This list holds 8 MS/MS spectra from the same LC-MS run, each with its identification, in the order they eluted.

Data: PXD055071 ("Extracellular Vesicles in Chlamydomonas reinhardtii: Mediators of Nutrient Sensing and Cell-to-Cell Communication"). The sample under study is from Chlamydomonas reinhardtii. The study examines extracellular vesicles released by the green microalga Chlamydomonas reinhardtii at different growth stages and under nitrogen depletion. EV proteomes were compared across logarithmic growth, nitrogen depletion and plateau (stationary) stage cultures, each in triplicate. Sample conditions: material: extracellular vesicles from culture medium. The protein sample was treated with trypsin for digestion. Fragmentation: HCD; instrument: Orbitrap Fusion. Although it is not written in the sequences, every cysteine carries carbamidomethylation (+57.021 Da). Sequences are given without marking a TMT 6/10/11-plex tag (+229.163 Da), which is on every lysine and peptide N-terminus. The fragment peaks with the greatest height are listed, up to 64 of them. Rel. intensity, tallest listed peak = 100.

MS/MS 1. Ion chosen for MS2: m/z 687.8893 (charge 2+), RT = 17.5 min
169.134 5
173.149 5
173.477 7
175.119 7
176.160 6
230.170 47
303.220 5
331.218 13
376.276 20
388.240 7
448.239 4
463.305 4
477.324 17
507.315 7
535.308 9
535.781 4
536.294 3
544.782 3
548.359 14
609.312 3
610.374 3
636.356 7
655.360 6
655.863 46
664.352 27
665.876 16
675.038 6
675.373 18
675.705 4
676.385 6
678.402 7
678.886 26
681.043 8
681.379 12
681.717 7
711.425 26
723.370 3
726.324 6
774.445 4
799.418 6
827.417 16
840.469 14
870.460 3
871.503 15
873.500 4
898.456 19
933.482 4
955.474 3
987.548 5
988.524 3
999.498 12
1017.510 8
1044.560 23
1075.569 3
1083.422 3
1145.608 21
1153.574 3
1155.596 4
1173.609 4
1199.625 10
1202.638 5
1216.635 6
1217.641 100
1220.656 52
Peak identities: y1 +K (376.28); y2 +T (477.32); y3 +A (548.36); y4 +Y (711.43); y5 +E (840.47); y6 +F (987.55); y7 +G (1044.56); b1 +T (331.22); b2 +G (388.24); b3 +F (535.31); b4 +E (664.35); b5 +Y (827.42); b6 +A (898.46); b7 +T (999.50); a1 (303.22); a3 (507.32); a4 (636.36); a5 (799.42); a6 (870.46); precursor-H2O++ (678.89); cleaved tag (230.17)
Sequence: TGFEYATK (prob. 99%)
Formula: C58[13C]8H101N11[15N]2O18
From protein: DNA-directed RNA polymerase subunit beta'' (rpoC2, Q7PCJ6)
Location: 148-155
Taxon: Chlamydomonas reinhardtii
Observed mass: 1373.764 Da

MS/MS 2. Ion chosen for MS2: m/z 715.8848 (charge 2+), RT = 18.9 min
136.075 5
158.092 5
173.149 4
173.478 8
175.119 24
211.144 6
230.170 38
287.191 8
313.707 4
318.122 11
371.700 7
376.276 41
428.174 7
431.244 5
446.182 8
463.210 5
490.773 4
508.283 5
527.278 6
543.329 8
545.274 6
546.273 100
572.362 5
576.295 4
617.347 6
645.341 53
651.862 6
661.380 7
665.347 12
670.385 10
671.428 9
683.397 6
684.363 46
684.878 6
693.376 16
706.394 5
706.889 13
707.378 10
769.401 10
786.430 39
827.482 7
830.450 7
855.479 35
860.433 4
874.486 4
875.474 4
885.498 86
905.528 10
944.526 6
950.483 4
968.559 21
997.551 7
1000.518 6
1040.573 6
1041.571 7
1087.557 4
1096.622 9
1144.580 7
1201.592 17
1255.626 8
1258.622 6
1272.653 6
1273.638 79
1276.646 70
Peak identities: y1 +R (175.12); y3 +QC (463.21); y4 +L (576.30); y6 +PL (786.43); y7 +V (885.50); y8 +D (1000.52); y9 +S (1087.56); y10 +G (1144.58); b1 +G (287.19); b3 +GS (431.24); b4 +D (546.27); b5 +V (645.34); b7 +PL (855.48); b8 +L (968.56); b9 +Q (1096.62); y1-NH3 (158.09); y2-NH3 (318.12); y3-NH3 (446.18); y6-NH3 (769.40); a5 (617.35); a7 (827.48); precursor-NH3++ (707.38); int(PL) (211.14); cleaved tag (230.17)
Sequence: GGSDVPLLQCR (prob. 99%)
Formula: C57[13C]4H104N17[15N]O19S
From protein: SRCR domain-containing protein (CHLRE_04g219050v5, A0A2K3DU40)
Location: 817-827
Taxon: Chlamydomonas reinhardtii
Observed mass: 1429.755 Da

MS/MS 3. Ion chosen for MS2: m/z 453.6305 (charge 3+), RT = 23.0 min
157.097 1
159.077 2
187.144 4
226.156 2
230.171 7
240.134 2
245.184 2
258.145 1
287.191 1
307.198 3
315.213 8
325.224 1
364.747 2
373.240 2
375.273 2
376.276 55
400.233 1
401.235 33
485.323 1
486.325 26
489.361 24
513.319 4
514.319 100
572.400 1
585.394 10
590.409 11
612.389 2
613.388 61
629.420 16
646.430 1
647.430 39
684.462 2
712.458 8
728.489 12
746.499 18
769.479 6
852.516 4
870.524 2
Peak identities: y1 +K (376.28); y2 +I (489.36); y2++ (245.18); y3 +T (590.41); y4 +G (647.43); y5 +V (746.50); b1 +G (287.19); b2 +N (401.24); b3 +L (514.32); b4 +V (613.39); b5 +V (712.46); b6 +G (769.48); b7 +T (870.52); y3-H2O (572.40); y4-H2O (629.42); y4-H2O++ (315.21); y5-H2O (728.49); y5-H2O++ (364.75); b7-H2O (852.52); a2 (373.24); a3 (486.33); a4 (585.39); a5 (684.46); int(VG) (157.10); int(GT) (159.08); int(VGT-H2O) (240.13); int(VGT) (258.15); cleaved tag (230.17)
Sequence: GNLVVGTIK (prob. 99%)
Formula: C56[13C]8H113N13[15N]2O16
From protein: Fibrocystin-L (CHLRE_07g340450v5, A0A2K3DKH4)
Location: 3540-3548
Taxon: Chlamydomonas reinhardtii
Observed mass: 1357.870 Da

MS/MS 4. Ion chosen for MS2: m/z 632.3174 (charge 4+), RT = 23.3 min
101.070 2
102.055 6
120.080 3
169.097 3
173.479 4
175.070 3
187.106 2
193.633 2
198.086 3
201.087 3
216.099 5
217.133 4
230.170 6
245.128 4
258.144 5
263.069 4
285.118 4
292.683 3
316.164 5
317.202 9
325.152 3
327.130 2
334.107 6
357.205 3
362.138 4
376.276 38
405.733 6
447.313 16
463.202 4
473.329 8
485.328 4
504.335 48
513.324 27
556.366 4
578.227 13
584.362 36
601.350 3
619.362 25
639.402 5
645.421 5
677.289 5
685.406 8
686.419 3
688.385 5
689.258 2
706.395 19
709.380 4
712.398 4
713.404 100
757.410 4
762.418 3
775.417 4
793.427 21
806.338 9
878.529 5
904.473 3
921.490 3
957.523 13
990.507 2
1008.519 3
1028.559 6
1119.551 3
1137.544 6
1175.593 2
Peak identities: y1 +K (376.28); y2 +A (447.31); y3 +G (504.34); y4 +D (619.36); y5 +S (706.40); y6 +S (793.43); y7 +Q (921.49); y8 +S (1008.52); b1 +S (317.20); b3 +PV (513.32); b4 +A (584.36); b5 +E (713.40); b7 +PF (957.52); b8 +A (1028.56); b9 +M[+15.9949] (1175.59); y4-H2O (601.35); y5-H2O (688.39); y6-H2O (775.42); y8-H2O (990.51); y9-H2O (1119.55); a3 (485.33); a4 (556.37); a5 (685.41); int(SS) (175.07); int(SQ-H2O) (198.09); int(AE) (201.09); int(SQ) (216.10); int(PF-CO) (217.13); int(PF) (245.13); int(M[+15.9949]D) (263.07); int(PFA) (316.16); int(AM[+15.9949]D) (334.11); int(M[+15.9949]DV) (362.14); int(PFAM[+15.9949]) (463.20); int(PFAM[+15.9949]D) (578.23); imm. Q (101.07); imm. E (102.06); imm. F (120.08); cleaved tag (230.17)
Sequence: SPVAEPFAM[+15.9949]DVESQSSDGAK (prob. 99%)
Formula: C102[13C]8H174N24[15N]2O39S
From protein: GPR1/FUN34/yaaH family protein (CHLRE_17g700750v5, A8IQG4)
Location: 2-21
Taxon: Chlamydomonas reinhardtii
Observed mass: 2525.240 Da

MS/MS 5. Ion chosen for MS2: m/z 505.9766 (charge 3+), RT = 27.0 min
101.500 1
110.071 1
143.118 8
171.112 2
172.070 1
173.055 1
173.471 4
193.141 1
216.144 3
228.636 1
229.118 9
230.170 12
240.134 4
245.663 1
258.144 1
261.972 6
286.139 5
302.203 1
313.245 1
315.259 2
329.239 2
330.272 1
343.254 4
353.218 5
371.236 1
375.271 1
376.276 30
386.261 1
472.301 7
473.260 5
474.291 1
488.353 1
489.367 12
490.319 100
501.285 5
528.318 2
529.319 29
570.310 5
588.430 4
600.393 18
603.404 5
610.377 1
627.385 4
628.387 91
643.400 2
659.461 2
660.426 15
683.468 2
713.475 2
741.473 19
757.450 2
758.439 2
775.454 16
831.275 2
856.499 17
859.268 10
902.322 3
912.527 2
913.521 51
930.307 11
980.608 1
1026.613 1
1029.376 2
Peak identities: y1 +K (376.28); y2 +N (490.32); y2++ (245.66); y3 +I (603.40); y3++ (302.20); y4 +G (660.43); y5 +D (775.45); b1 +I (343.25); b2 +E (472.30); b3 +G (529.32); b4 +V (628.39); b5 +I (741.47); b6 +D (856.50); b7 +G (913.52); b8 +I (1026.61); y4-NH3 (643.40); b4-H2O (610.38); a1 (315.26); a4 (600.39); a5 (713.48); int(GI-CO) (143.12); int(GI) (171.11); int(DG) (173.06); int(ID) (229.12); int(EGV) (286.14); cleaved tag (230.17)
Sequence: IEGVIDGINK (prob. 99%)
Formula: C62[13C]8H120N14[15N]2O20
From protein: Obg-like ATPase 1 (CHLRE_02g104900v5, A8I495)
Location: 159-168
Taxon: Chlamydomonas reinhardtii
Observed mass: 1514.908 Da

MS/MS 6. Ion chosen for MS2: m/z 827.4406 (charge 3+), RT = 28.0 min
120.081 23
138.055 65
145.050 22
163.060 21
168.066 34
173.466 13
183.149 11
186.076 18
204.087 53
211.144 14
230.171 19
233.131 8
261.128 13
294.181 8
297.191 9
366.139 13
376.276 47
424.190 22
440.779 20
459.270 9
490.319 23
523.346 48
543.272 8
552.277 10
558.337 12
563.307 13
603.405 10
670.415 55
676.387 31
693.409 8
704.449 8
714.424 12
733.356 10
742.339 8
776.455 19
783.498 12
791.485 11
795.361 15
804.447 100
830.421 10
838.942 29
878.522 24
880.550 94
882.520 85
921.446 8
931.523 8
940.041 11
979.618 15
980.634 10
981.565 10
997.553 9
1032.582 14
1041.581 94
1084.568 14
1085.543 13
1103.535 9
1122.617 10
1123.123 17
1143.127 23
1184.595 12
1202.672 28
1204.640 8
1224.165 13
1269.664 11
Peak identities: y5 (459.27); y6 +V (558.34); y8 +GV (714.42); y10 +PA (882.52); y11 +D (997.55); y12 +S (1084.57); y15 +GGA (1269.66); y19++ (838.94); b3 +FEG (563.31); b4 +L (676.39); b5 +Q (804.45); y19-NH3++ (830.42); a5 (776.46); int(PPV) (294.18); imm. F (120.08); cleaved tag (230.17)
Sequence: FEGLQPPVNGGASDPAGVVGGVAR (prob. 90%)
Formula: C106[13C]4H175N30[15N]O34
From protein: Peptidase M11 gametolysin domain-containing protein (CHLRE_05g232600v5, A0A2K3DRV8)
Location: 493-516
Taxon: Chlamydomonas reinhardtii
Observed mass: 2479.300 Da

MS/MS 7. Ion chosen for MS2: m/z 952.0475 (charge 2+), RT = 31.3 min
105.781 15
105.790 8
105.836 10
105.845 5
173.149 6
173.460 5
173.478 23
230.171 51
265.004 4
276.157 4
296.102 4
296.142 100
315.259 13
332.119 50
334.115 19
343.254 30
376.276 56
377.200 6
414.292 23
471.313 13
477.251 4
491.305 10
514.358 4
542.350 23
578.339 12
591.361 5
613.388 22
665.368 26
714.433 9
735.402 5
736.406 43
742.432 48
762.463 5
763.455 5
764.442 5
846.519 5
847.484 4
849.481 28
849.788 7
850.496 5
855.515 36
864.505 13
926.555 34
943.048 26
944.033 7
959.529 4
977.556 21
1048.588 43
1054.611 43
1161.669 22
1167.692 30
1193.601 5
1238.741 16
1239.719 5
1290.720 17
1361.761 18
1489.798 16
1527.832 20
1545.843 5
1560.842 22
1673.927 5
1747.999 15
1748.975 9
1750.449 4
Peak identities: y1 +K (376.28); y2 +D (491.31); y3 +S (578.34); y4 +S (665.37); y5 +A (736.41); y6 +I (849.48); y7 +Q (977.56); y8 +A (1048.59); y9 +L (1161.67); y10 +E (1290.72); y11 +A (1361.76); y13 +GA (1489.80); y14 +A (1560.84); b1 +L (343.25); b2 +A (414.29); b3 +G (471.31); b4 +A (542.35); b5 +A (613.39); b6 +E (742.43); b7 +L (855.52); b8 +A (926.56); b9 +Q (1054.61); b10 +I (1167.69); b11 +A (1238.74); b14 +SSD (1527.83); y7-H2O (959.53); a1 (315.26); a4 (514.36); a6 (714.43); precursor-H2O++ (943.05); cleaved tag (230.17)
Sequence: LAGAAELAQIASSDK (prob. 99%)
Formula: C77[13C]8H145N19[15N]2O27
From protein: Protein-tyrosine sulfotransferase (CHLRE_09g390350v5, A0A2K3DDK1)
Location: 75-89
Taxon: Chlamydomonas reinhardtii
Observed mass: 1902.080 Da

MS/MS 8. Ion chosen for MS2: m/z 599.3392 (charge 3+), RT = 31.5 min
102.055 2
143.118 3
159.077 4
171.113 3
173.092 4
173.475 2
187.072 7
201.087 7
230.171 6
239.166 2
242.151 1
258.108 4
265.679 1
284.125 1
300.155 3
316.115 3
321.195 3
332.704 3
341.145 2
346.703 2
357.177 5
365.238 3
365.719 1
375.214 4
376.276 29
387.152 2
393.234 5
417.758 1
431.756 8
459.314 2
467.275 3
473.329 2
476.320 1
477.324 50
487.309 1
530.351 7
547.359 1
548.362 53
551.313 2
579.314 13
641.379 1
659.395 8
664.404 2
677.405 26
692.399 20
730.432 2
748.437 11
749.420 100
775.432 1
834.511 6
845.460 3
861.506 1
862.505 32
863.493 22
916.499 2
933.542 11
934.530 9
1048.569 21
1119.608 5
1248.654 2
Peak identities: y1 +K (376.28); y2 +T (477.32); y2++ (239.17); y3 +A (548.36); y4 +E (677.41); y5 +A (748.44); b1 +Y (393.23); b2 +W (579.31); b3 +L (692.40); b4 +G (749.42); b5 +I (862.51); b6 +A (933.54); b7 +D (1048.57); b8 +A (1119.61); b9 +E (1248.65); y2-H2O (459.31); y3-H2O (530.35); y3-H2O++ (265.68); y4-H2O (659.40); y5-H2O (730.43); y5-H2O++ (365.72); y6-H2O (845.46); y7-H2O (916.50); a1 (365.24); a3 (664.40); a5 (834.51); int(LG-CO) (143.12); int(AD-CO) (159.08); int(LG) (171.11); int(AT) (173.09); int(AD) (187.07); int(AE) (201.09); int(GIA) (242.15); int(ADA) (258.11); int(IAD) (300.16); int(DAE) (316.12); int(GIAD) (357.18); int(ADAE) (387.15); imm. E (102.06); cleaved tag (230.17)
Sequence: YWLGIADAEATK (prob. 99%)
Formula: C78[13C]8H132N16[15N]2O23
From protein: C-type lectin domain-containing protein (CHLRE_12g552300v5, A0A2K3D619)
Location: 621-632
Taxon: Chlamydomonas reinhardtii
Observed mass: 1794.996 Da